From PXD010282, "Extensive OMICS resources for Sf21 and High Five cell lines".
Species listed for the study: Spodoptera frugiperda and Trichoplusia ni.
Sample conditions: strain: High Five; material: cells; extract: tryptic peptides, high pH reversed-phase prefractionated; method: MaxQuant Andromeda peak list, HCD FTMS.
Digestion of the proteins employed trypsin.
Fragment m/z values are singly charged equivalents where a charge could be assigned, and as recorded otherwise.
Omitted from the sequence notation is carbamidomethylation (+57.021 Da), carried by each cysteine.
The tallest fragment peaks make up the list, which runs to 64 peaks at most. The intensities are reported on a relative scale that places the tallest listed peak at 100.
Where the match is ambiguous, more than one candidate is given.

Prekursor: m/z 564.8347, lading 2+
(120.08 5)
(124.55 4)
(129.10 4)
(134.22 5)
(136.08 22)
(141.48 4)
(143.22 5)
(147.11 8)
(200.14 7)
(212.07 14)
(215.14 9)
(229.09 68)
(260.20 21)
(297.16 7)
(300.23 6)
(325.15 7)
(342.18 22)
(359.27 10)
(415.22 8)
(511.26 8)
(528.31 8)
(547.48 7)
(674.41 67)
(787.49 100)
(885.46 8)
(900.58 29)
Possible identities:
1. NNLLSEVVLK (prob. 55%)
2. NNLLSEVVIK (prob. 45%)
I/L variants: identical fragment masses.
Marked peaks, taking the likeliest candidate: {"y1": 147.11, "y2": 260.20, "y3": 359.27, "y6": 674.41, "y7": 787.49, "y8": 900.58, "b2": 229.09, "b3": 342.18, "y1-H2O": 129.10, "b2-NH3": 212.07, "b3-NH3": 325.15, "SEVV internal": 415.22}